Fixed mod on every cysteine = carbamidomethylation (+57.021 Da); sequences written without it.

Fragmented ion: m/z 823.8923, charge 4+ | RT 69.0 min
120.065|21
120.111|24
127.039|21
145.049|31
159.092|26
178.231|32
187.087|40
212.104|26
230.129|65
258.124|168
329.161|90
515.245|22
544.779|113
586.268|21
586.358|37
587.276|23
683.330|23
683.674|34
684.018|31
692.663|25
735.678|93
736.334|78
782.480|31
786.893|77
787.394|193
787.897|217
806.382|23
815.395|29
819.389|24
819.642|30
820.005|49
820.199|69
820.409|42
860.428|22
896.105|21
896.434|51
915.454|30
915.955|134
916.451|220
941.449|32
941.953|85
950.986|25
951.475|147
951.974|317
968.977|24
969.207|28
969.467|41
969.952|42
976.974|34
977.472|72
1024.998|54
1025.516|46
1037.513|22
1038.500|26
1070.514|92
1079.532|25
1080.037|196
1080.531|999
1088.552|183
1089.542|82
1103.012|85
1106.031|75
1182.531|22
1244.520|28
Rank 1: AGQDHVDFGSTEPHTVLFHEPGSSSVWVGGR
Confidence in the match: weak
Next best: none close
Precursor neutral mass: 3291.540 Da
Assignments:
- 1088.552: y11
- 544.779: y11^2
- 1024.998: y19^2
- 683.674: y19^3
- 1089.542: y20^2
- 1244.520: b12
- 896.434: b17^2
- 969.952: b18^2
- 1038.500: b19^2
- 692.663: b19^3
- 1103.012: b20^2
- 735.678: b20^3
- 916.451: y9-H2O
- 1080.531: y20-H2O^2
- 819.389: precursor-H2O^4
- 819.642: precursor-NH3^4
- 515.245: int. PGSSSV
- 159.092: imm(W)

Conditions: Proteolysis was carried out with trypsin. Fragment spectra were generated by HCD and measured on Orbitrap Fusion Lumos.